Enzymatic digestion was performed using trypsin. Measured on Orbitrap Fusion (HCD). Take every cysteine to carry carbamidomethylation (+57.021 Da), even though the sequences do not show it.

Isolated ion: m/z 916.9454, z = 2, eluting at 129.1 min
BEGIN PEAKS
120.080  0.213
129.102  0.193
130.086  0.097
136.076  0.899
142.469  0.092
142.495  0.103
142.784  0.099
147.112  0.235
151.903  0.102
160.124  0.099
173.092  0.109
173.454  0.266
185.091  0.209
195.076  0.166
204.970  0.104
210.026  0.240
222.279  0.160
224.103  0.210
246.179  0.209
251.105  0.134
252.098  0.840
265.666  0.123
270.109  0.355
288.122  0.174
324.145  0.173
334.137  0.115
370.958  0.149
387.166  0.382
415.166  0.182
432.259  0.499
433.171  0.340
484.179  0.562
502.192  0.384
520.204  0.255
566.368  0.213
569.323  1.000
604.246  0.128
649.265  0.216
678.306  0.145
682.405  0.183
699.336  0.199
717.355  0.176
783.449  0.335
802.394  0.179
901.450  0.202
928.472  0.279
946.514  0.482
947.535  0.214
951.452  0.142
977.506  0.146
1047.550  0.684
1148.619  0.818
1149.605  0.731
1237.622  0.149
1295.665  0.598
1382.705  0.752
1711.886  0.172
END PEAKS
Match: TSGYTFTEYTIHWVK
Assignment confidence: 98%
Alternatives: nothing close
Mods: none | Molecular formula: C87H121N19O25 | Share of listed intensity explained: 26% | Bonds covered: 7 of 14 | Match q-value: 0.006 | Precursor neutral mass: 1831.876 Da
Labelled peaks: 120.080 F immonium, 129.102 y1-H2O, 130.086 y1-NH3, 136.076 Y immonium, 147.112 y1, 246.179 y2, 432.259 y3, 569.323 y4, 682.405 y5, 783.449 y6, 946.514 y7